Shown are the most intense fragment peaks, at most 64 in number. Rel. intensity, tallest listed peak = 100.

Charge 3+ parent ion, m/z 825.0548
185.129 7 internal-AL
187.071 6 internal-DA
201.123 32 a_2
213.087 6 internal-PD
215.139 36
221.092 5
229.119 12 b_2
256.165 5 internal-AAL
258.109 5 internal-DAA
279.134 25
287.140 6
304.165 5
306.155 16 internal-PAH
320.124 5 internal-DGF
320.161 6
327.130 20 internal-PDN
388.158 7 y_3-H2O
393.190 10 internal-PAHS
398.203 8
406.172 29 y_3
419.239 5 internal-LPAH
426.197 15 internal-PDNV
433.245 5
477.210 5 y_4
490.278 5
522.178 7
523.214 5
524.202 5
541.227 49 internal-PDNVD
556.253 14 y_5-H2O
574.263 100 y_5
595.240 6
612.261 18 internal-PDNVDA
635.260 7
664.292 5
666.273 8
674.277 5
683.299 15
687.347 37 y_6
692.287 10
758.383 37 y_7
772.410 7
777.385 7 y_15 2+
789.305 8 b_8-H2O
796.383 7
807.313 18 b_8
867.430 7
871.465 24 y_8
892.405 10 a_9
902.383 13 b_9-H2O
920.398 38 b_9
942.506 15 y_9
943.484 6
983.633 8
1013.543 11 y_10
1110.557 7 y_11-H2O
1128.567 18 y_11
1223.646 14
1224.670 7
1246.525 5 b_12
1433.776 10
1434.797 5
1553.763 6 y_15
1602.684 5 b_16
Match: N[Deamidated]ISDGFDGIPDNVDAALALPAHSY
Probability: 98%
Chemical formula: C109H161N27O39; Precursor mass error: -0.8 ppm; Matched intensity: 72%; Cleavages seen: 13 of 23; Species: Homo sapiens; Neutral mass: 2472.143 Da; Order not fixed by the main ion series: N1-I2, S3-G8, P10-N12, H22-Y24

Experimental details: The sample derives from Homo sapiens. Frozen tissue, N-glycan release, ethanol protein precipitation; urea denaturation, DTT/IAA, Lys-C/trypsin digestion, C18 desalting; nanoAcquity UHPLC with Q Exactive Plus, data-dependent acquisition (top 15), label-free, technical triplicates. Sample details: material: lung tissue; clinical group: adjacent non-malignant lung tissue; method: nanoLC-MS/MS, Q Exactive Plus, data-dependent, label-free. Fragmentation type: HCD.